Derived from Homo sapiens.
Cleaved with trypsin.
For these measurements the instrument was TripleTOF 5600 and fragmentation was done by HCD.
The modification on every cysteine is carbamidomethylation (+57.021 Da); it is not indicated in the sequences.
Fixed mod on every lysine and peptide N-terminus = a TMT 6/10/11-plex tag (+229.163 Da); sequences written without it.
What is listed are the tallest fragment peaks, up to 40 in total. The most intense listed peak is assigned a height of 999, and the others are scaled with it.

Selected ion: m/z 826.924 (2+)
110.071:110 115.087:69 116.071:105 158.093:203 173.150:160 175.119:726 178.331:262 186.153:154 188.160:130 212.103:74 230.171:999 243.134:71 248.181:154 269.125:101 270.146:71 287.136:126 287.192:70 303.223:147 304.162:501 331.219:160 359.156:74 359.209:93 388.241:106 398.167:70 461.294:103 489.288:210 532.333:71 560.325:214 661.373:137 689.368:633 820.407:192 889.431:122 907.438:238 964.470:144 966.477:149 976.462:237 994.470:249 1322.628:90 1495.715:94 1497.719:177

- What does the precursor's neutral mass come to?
  Taking the proton mass 1.00728 off the m/z and then multiplying by 2 gives 1651.833 Da.

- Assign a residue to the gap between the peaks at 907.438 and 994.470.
  It works out to 87.032, which fits serine (S) (residue mass 87.032).

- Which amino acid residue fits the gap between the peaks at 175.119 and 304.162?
  A gap of 129.043 fits glutamate (E), residue mass 129.043.

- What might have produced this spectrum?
    TGTAEMSSILEER (confident, 99%)

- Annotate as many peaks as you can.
  230.171 [tag ion], 175.119 [y1], 689.368 [b5], 304.162 [y2], 994.470 [b8], 907.438 [b7], 976.462 [b8-H2O], 560.325 [b4], 489.288 [b3], 158.093 [y1-NH3], 820.407 [b6], 331.219 [b1], 966.477 [a8], 303.223 [a1], 964.470 [y8], 661.373 [a5], 287.136 [y2-NH3], 889.431 [b7-H2O], 388.241 [b2], 461.294 [a3], 1322.628 [y12], 359.156 [internal GTAE], 532.333 [a4], 243.134 [internal LE]

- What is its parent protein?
  ATP synthase F(1) complex subunit alpha, mitochondrial (ATP5F1A, P25705), residues 46 to 58.

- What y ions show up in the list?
  y1, y2, y8 and y12.

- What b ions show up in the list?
  b1, b2, b3, b4, b5, b6, b7 and b8.

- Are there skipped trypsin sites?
  No site was missed.